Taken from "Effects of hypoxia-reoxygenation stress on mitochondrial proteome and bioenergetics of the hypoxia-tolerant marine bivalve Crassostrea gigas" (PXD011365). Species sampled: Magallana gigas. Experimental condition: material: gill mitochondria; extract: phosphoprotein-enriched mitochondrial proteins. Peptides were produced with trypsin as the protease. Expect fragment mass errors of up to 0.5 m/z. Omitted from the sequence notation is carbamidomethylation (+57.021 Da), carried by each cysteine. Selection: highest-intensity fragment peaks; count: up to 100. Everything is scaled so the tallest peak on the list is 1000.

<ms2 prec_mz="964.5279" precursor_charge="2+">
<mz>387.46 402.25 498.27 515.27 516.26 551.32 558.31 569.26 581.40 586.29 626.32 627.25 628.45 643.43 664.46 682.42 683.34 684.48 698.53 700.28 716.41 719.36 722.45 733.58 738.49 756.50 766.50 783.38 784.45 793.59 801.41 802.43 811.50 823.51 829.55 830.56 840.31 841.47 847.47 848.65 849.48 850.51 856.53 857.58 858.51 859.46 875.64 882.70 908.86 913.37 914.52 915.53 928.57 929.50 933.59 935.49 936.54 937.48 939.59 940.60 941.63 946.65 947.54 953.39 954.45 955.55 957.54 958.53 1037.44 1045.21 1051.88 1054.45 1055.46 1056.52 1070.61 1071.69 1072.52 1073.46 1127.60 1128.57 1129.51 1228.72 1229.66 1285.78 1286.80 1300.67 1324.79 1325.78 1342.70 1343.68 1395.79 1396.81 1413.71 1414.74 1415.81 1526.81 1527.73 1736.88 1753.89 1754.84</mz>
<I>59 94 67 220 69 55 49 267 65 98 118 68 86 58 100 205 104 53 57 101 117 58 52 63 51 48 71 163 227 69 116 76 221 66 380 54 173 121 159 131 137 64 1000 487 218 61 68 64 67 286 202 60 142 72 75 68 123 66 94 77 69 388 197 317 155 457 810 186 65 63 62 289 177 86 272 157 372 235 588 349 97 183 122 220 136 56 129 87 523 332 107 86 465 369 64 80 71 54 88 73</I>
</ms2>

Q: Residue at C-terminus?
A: Arginine [R].

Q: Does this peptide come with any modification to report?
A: The answer is no.

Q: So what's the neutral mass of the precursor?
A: 1927.041 Da [(m/z − 1.00728) × 2].

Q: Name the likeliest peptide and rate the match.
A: NVGMIAGGTGITPMLQLVR - firm, 99%

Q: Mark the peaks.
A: y5 628.45 | y7 856.53 | y8 957.54 | y9 1070.61 | y10 1127.60 | y11 1228.72 | y12 1285.78 | y13 1342.70 | y15 1526.81 | y16++ 829.55 | b4 402.25 | b6 586.29 | b8 700.28 | b9 801.41 | b12 1072.52 | b14 1300.67 | b18 1753.89 | y8-H2O 939.59 | y13-H2O 1324.79 | y14-H2O 1395.79 | b6-NH3 569.26 | b7-NH3 626.32 | b8-H2O 682.42 | b9-H2O 783.38 | b10-H2O 840.31 | b11-H2O 953.39 | b12-H2O 1054.45 | b18-NH3 1736.88 | a6 558.31 | b5 or y4 515.27 | y14 or b15 1413.71 | precursor-H2O++ 955.55 | b9 isotope 802.43 | b10-H2O isotope 841.47 | y7 isotope 857.58 | y8 isotope 958.53 | y9 isotope 1071.69 | b12 isotope 1073.46 | y10 isotope 1128.57 | y11 isotope 1229.66 | y12 isotope 1286.80 | y13-H2O isotope 1325.78 | y13 isotope 1343.68 | y14-H2O isotope 1396.81 | y15 isotope 1527.73 | b18 isotope 1754.84

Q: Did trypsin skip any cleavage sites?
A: There are none.

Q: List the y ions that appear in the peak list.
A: y5, y7, y8, y9, y10, y11, y12, y13, y15 and y16.